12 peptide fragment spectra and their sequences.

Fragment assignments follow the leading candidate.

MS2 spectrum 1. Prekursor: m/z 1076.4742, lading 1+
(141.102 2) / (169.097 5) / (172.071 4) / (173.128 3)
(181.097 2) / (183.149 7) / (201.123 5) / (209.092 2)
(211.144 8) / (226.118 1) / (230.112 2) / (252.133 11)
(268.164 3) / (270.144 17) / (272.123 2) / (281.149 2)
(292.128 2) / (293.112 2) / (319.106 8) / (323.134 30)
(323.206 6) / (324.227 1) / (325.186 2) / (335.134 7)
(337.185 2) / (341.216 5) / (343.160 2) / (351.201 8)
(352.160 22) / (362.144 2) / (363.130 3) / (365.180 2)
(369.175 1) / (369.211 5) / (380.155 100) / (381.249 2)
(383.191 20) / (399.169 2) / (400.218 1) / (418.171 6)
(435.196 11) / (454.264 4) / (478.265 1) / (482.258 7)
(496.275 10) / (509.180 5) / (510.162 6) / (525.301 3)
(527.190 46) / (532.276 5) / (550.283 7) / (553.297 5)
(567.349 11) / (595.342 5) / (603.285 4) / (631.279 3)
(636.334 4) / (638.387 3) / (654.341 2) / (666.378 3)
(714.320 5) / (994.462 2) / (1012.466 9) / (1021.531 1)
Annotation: [(281.149, "y2 +VY"), (550.283, "y5 +PAT"), (209.092, "b2 +[Gln->pyro-Glu]-QP"), (323.134, "b3 +N"), (380.155, "b4 +G"), (527.190, "b5 +M[Oxidation]"), (532.276, "y5-H2O"), (509.180, "b5-H2O"), (510.162, "b5-NH3"), (631.279, "b7-CH4SO"), (181.097, "a2"), (352.160, "a4"), (1012.466, "precursor-CH4SO"), (141.102, "internal PA-CO"), (169.097, "internal PA"), (172.071, "internal NG"), (173.128, "internal TV-CO"), (201.123, "internal TV"), (252.133, "internal PAT-H2O"), (270.144, "internal PAT"), (319.106, "internal NGM[Oxidation]"), (369.211, "internal PATV")]
Suggested sequence: [Gln->pyro-Glu]-QPNGM[Oxidation]PATVY
Confidence: very strong, 99%
Modified residues: cyclisation to pyroglutamate on the N-terminus and oxidation on M5
Calculated monoisotopic mass: 1075.4644 Da
Error: +2.3 ppm
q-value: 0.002
Stretches of unproven order: Q1-P2, P6-T8, V9-Y10

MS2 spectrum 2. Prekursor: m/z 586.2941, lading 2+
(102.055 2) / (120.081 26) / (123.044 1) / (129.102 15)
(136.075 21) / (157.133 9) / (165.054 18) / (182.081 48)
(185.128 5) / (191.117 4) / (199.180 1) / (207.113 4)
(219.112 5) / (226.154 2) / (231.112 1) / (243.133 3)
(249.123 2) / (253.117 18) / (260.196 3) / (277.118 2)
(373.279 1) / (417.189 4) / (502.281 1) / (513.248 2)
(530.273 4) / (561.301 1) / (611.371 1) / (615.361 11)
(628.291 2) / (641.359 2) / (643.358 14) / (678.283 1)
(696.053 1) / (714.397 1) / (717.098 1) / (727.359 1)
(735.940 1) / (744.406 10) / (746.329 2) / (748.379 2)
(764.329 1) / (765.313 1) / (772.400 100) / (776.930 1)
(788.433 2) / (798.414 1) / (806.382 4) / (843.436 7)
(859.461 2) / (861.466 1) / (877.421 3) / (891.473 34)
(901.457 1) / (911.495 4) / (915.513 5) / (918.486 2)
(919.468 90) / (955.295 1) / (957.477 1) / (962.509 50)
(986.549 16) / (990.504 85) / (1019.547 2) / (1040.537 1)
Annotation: [(182.081, "y1 +Y"), (253.117, "y2 +A"), (911.495, "y7"), (1040.537, "y8 +E"), (417.189, "b3 +MER"), (530.273, "b4 +L"), (643.358, "b5 +I"), (772.400, "b6 +E"), (919.468, "b7 +F"), (990.504, "b8 +A"), (513.248, "b4-NH3"), (901.457, "b7-H2O"), (502.281, "a4"), (615.361, "a5"), (744.406, "a6"), (891.473, "a7"), (962.509, "a8"), (191.117, "internal FA-CO"), (219.112, "internal FA"), (243.133, "internal IE"), (249.123, "internal EF-CO"), (277.118, "internal EF"), (102.055, "imm(E)"), (120.081, "imm(F)"), (136.075, "imm(Y)")]
Suggested sequence: MERLIEFAY
Confidence: very strong, 99%
Modified residues: none
Calculated monoisotopic mass: 1170.5743 Da
Error: -0.6 ppm
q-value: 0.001
Stretches of unproven order: none

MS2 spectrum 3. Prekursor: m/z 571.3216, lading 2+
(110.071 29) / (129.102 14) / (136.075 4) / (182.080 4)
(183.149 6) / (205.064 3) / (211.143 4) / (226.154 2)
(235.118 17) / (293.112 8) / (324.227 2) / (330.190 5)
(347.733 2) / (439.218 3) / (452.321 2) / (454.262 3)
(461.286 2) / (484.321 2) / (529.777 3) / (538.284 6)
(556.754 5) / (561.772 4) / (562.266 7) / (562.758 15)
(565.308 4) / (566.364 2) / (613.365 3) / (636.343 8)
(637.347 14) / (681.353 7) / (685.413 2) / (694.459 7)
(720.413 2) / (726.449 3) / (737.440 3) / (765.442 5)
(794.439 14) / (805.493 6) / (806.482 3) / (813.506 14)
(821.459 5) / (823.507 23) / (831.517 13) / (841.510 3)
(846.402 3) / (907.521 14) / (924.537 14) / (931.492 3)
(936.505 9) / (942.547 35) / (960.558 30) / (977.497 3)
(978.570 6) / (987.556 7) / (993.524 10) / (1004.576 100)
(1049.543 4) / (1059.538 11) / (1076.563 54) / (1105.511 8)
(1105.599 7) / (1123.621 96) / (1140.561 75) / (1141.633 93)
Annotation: [(182.080, "y1 +Y"), (439.218, "y3 +KE"), (681.353, "y5 +KN"), (794.439, "y6 +L"), (907.521, "y7 +I"), (454.262, "y7^2+"), (1004.576, "y8 +P"), (235.118, "b2 +HP"), (461.286, "b4 +IL"), (831.517, "b7 +KNK"), (960.558, "b8 +E"), (293.112, "y2-H2O"), (987.556, "y8-NH3"), (330.190, "b3-H2O"), (685.413, "b6-H2O"), (813.506, "b7-H2O"), (942.547, "b8-H2O"), (1141.633, "precursor"), (324.227, "internal PIL"), (452.321, "internal PILK"), (484.321, "internal LKNK"), (566.364, "internal PILKN"), (694.459, "internal PILKNK"), (110.071, "imm(H)"), (136.075, "imm(Y)")]
Suggested sequence: HPILKNKEY
Confidence: very strong, 99%
Modified residues: none
Calculated monoisotopic mass: 1140.6291 Da
Error: -0.4 ppm
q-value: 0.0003
Stretches of unproven order: K5-N6

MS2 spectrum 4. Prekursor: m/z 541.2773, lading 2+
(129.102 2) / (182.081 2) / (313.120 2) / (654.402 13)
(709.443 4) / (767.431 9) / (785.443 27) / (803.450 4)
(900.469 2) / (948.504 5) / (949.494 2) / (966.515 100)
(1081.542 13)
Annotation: [(182.081, "y1 +Y"), (313.120, "y2 +M"), (966.515, "y8"), (900.469, "b8"), (948.504, "y8-H2O"), (949.494, "y8-NH3"), (1081.542, "precursor"), (654.402, "internal PRKGSK")]
Suggested sequence: DPRKGSKMY
Confidence: strong, 90%
Modified residues: none
Calculated monoisotopic mass: 1080.5386 Da
Error: +1.3 ppm
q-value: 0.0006
Stretches of unproven order: P2-K7

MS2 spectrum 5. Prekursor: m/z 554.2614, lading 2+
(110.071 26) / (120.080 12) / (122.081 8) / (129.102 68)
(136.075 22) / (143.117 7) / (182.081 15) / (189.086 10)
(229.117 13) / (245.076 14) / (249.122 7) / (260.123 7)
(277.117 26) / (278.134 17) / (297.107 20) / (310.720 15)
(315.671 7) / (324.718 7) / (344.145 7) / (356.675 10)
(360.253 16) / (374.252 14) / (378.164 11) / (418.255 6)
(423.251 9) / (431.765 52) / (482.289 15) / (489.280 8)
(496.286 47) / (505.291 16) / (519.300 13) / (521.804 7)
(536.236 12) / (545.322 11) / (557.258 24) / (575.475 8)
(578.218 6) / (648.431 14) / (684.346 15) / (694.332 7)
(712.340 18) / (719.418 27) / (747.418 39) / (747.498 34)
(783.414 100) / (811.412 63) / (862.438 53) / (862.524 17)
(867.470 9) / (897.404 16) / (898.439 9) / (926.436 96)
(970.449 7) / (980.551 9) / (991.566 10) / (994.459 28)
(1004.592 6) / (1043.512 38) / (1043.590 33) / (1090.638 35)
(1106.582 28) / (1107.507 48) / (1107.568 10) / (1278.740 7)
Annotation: [(182.081, "y1 +Y"), (297.107, "y2 +D"), (970.449, "y8"), (712.340, "b6"), (356.675, "b6^2+"), (811.412, "b7 +V"), (926.436, "b8 +D"), (378.164, "y3-H2O"), (418.255, "b4-H2O"), (519.300, "b5-CH4SO"), (694.332, "b6-H2O"), (862.438, "b8-CH4SO"), (684.346, "a6"), (783.414, "a7"), (898.439, "a8"), (1107.507, "precursor"), (344.145, "internal EVD"), (110.071, "imm(H)"), (136.075, "imm(Y)")]
Suggested sequence: HGKIM[Oxidation]EVDY
Confidence: very strong, 98%
Modified residues: oxidation on M5
Calculated monoisotopic mass: 1106.5066 Da
Error: +1.4 ppm
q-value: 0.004
Stretches of unproven order: G2-E6

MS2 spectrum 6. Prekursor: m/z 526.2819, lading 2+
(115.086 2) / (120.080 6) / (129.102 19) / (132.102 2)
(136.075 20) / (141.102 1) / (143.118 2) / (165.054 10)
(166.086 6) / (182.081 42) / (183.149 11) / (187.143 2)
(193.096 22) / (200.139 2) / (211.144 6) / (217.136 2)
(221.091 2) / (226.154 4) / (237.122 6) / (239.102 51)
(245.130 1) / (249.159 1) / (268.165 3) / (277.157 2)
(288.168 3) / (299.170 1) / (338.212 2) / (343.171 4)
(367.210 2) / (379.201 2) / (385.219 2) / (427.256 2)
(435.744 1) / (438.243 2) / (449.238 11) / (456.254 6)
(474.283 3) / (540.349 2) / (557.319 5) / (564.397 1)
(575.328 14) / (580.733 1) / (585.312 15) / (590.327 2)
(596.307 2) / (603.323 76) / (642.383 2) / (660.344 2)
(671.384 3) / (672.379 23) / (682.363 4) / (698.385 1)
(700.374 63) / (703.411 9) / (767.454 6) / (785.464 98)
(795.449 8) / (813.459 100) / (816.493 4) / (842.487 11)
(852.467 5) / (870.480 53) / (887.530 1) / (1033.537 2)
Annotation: [(182.081, "y1 +Y"), (239.102, "y2 +G"), (449.238, "y4 +PI"), (596.307, "y5 +F"), (343.171, "b3 +EGR"), (456.254, "b4 +L"), (603.323, "b5 +F"), (700.374, "b6 +P"), (813.459, "b7 +I"), (870.480, "b8 +G"), (435.744, "b8^2+"), (221.091, "y2-H2O"), (438.243, "b4-H2O"), (585.312, "b5-H2O"), (682.363, "b6-H2O"), (795.449, "b7-H2O"), (852.467, "b8-H2O"), (575.328, "a5"), (672.379, "a6"), (785.464, "a7"), (842.487, "a8"), (183.149, "internal PI-CO"), (211.144, "internal PI"), (245.130, "internal FP"), (268.165, "internal PIG"), (474.283, "internal GRLF"), (120.080, "imm(F)"), (136.075, "imm(Y)")]
Suggested sequence: EGRLFPIGY
Confidence: very strong, 99%
Modified residues: none
Calculated monoisotopic mass: 1050.5498 Da
Error: -0.6 ppm
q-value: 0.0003
Stretches of unproven order: E1-R3

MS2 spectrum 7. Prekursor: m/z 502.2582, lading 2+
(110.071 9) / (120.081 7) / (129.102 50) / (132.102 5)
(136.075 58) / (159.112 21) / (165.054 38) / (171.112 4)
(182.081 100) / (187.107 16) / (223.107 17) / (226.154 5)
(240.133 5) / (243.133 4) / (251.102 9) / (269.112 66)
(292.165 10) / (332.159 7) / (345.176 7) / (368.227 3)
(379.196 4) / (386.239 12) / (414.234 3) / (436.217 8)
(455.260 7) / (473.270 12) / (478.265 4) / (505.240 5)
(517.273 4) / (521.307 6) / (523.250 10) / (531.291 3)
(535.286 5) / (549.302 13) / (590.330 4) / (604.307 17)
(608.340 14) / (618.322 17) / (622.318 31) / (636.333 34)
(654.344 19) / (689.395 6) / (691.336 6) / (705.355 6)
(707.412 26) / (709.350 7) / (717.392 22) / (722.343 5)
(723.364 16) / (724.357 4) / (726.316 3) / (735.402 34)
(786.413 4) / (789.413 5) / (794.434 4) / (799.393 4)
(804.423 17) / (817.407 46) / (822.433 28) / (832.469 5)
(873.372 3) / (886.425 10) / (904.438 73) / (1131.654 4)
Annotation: [(182.081, "y1 +Y"), (269.112, "y2 +S"), (654.344, "y6"), (817.407, "y7 +Y"), (904.438, "y8 +S"), (187.107, "b2 +VS"), (478.265, "b4 +YK"), (535.286, "b5 +G"), (622.318, "b6 +S"), (735.402, "b7 +I"), (822.433, "b8 +S"), (251.102, "y2-H2O"), (636.333, "y6-H2O"), (799.393, "y7-H2O"), (886.425, "y8-H2O"), (332.159, "b3-H2O"), (517.273, "b5-H2O"), (604.307, "b6-H2O"), (717.392, "b7-H2O"), (804.423, "b8-H2O"), (159.112, "a2"), (707.412, "a7"), (794.434, "a8"), (292.165, "internal YK"), (345.176, "internal GSIS"), (379.196, "internal SYK"), (386.239, "internal KGSI"), (436.217, "internal SYKG"), (136.075, "imm(Y)")]
Suggested sequence: VSYKGSISY
Confidence: very strong, 99%
Modified residues: none
Calculated monoisotopic mass: 1002.5022 Da
Error: -0.4 ppm
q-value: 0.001
Stretches of unproven order: none

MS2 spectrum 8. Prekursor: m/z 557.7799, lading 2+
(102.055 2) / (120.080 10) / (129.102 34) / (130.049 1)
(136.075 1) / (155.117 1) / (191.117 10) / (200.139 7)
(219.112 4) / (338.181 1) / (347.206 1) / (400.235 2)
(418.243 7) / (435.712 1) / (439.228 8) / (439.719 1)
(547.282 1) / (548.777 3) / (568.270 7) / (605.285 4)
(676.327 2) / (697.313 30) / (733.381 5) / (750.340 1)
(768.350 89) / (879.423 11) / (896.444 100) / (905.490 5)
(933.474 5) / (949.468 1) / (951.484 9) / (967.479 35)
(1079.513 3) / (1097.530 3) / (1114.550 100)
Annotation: [(338.181, "y2 +RY"), (439.228, "y3 +T"), (568.270, "y4 +E"), (697.313, "y5 +E"), (768.350, "y6 +A"), (896.444, "y7 +K"), (967.479, "y8 +A"), (219.112, "b2 +FA"), (347.206, "b3 +K"), (418.243, "b4 +A"), (547.282, "b5 +E"), (676.327, "b6 +E"), (933.474, "b8 +TR"), (750.340, "y6-H2O"), (879.423, "y7-NH3"), (439.719, "y7-H2O^2+"), (949.468, "y8-H2O"), (400.235, "b4-H2O"), (191.117, "a2"), (548.777, "precursor-H2O^2+"), (1114.550, "precursor"), (200.139, "internal AK"), (102.055, "imm(E)"), (120.080, "imm(F)"), (136.075, "imm(Y)")]
Suggested sequence: FAKAEETRY
Confidence: very strong, 99%
Modified residues: none
Calculated monoisotopic mass: 1113.5455 Da
Error: -0.2 ppm
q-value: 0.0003
Stretches of unproven order: none

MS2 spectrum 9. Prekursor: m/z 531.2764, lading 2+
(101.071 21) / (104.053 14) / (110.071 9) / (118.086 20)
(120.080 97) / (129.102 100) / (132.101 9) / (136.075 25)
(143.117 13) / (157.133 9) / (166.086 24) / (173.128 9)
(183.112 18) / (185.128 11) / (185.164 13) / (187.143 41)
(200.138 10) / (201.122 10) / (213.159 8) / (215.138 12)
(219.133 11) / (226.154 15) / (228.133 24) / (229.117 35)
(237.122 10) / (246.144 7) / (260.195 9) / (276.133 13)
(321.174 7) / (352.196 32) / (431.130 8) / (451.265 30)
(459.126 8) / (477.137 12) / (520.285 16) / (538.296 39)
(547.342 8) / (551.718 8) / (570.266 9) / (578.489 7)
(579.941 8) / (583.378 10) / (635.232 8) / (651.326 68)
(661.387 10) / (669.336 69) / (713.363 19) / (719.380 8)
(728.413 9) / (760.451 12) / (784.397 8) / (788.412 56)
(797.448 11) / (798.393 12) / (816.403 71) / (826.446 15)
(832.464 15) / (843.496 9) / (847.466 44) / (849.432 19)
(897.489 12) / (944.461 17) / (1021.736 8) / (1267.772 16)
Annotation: [(118.086, "y1 +V"), (246.144, "y2 +Q"), (215.138, "b2 +TL"), (352.196, "b3 +H"), (451.265, "b4 +V"), (538.296, "b5 +S"), (669.336, "b6 +M"), (816.403, "b7 +F"), (944.461, "b8 +Q"), (228.133, "y2-H2O"), (229.117, "y2-NH3"), (520.285, "b5-H2O"), (651.326, "b6-H2O"), (798.393, "b7-H2O"), (187.143, "a2"), (788.412, "a7"), (276.133, "internal FQ"), (101.071, "imm(Q)"), (104.053, "imm(M)"), (110.071, "imm(H)"), (120.080, "imm(F)")]
Suggested sequence: TLHVSMFQV
Confidence: very strong, 99%
Modified residues: none
Calculated monoisotopic mass: 1060.5376 Da
Error: +0.7 ppm
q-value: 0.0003
Stretches of unproven order: T1-L2

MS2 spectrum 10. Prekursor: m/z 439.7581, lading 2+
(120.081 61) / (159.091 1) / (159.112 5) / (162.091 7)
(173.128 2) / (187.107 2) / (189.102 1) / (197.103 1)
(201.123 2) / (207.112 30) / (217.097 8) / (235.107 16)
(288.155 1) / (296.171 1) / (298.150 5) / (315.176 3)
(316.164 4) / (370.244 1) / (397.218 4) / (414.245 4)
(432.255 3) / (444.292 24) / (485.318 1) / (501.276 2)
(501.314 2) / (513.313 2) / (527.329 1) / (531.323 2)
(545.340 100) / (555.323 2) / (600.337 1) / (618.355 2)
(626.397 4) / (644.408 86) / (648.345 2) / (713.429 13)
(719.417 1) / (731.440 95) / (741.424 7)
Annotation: [(444.292, "y4"), (545.340, "y5 +T"), (644.408, "y6 +V"), (731.440, "y7 +S"), (235.107, "b2 +FS"), (648.345, "b6"), (370.244, "y3-NH3"), (527.329, "y5-H2O"), (626.397, "y6-H2O"), (713.429, "y7-H2O"), (217.097, "b2-H2O"), (316.164, "b3-H2O"), (207.112, "a2"), (159.112, "internal SV-CO"), (173.128, "internal VT-CO"), (187.107, "internal SV"), (201.123, "internal VT"), (288.155, "internal SVT"), (315.176, "internal TGR"), (414.245, "internal VTGR"), (120.081, "imm(F)")]
Suggested sequence: FSVTGRVL
Confidence: very strong, 99%
Modified residues: none
Calculated monoisotopic mass: 877.5022 Da
Error: -0.6 ppm
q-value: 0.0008
Stretches of unproven order: G5-R6, V7-L8

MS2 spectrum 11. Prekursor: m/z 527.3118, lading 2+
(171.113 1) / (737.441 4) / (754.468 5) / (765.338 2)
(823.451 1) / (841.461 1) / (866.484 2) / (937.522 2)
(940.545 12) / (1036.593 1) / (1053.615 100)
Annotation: [(754.468, "y6"), (171.113, "b2 +VA"), (823.451, "b7"), (737.441, "y6-NH3"), (866.484, "y7-NH3"), (937.522, "y8-NH3"), (1053.615, "precursor")]
Suggested sequence: VAEPNRRVL
Confidence: strong, 90%
Modified residues: none
Calculated monoisotopic mass: 1052.6091 Da
Error: -0.0 ppm
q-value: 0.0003
Stretches of unproven order: V1-A2, P4-R7, V8-L9

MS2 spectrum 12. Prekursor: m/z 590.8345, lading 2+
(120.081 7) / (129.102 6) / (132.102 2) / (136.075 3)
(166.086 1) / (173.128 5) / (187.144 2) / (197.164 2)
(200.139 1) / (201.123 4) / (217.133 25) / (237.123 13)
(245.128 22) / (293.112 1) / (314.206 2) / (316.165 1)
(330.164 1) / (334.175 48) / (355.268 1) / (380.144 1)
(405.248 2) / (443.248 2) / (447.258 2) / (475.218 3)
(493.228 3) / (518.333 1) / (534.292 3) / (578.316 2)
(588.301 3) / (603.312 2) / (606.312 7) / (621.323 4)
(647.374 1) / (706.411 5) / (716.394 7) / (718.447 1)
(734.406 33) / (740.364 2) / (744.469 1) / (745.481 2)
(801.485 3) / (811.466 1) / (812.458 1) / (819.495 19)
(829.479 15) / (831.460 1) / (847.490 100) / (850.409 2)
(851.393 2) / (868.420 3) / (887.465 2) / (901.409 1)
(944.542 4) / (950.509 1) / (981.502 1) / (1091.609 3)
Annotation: [(237.123, "y2 +FA"), (334.175, "y3 +P"), (447.258, "y4 +L"), (647.374, "y6 +SL"), (405.248, "b3 +KLY"), (534.292, "b4 +E"), (621.323, "b5 +S"), (734.406, "b6 +L"), (847.490, "b7 +L"), (944.542, "b8 +P"), (1091.609, "b9 +F"), (316.165, "y3-H2O"), (603.312, "b5-H2O"), (716.394, "b6-H2O"), (829.479, "b7-H2O"), (706.411, "a6"), (819.495, "a7"), (173.128, "internal SL-CO"), (201.123, "internal SL"), (217.133, "internal PF-CO"), (245.128, "internal PF"), (293.112, "internal YE"), (314.206, "internal SLL"), (330.164, "internal ESL"), (380.144, "internal YES"), (443.248, "internal ESLL"), (493.228, "internal LYES"), (120.081, "imm(F)"), (136.075, "imm(Y)")]
Suggested sequence: KLYESLLPFA
Confidence: very strong, 99%
Modified residues: none
Calculated monoisotopic mass: 1179.6540 Da
Error: +0.4 ppm
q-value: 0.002
Stretches of unproven order: K1-Y3

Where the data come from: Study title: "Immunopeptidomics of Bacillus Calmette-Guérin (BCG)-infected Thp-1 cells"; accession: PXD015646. The study looks for mycobacterial peptides presented by HLA molecules on THP-1 macrophages infected with BCG, to find new tuberculosis vaccine antigens. HLA class I (W6/32) peptides were eluted from infected cells under several conditions (live or heat-killed BCG, with or without IFN-gamma plus anti-IL10, harvested at 1 or 7 days). Each sample was split into two HPLC fraction pools. PMA-differentiated THP-1 cells infected with BCG-GFP; lysis, immunoprecipitation with W6/32 (HLA class I), acid elution, RP-HPLC cleanup into two pooled fractions (odd/even); nanoLC-MS/MS on Orbitrap Fusion Lumos, HCD, searched with no enzyme specificity. The spectra come from peptides that were not subjected to protease digestion. The experiment used Orbitrap Fusion Lumos as its mass spectrometer.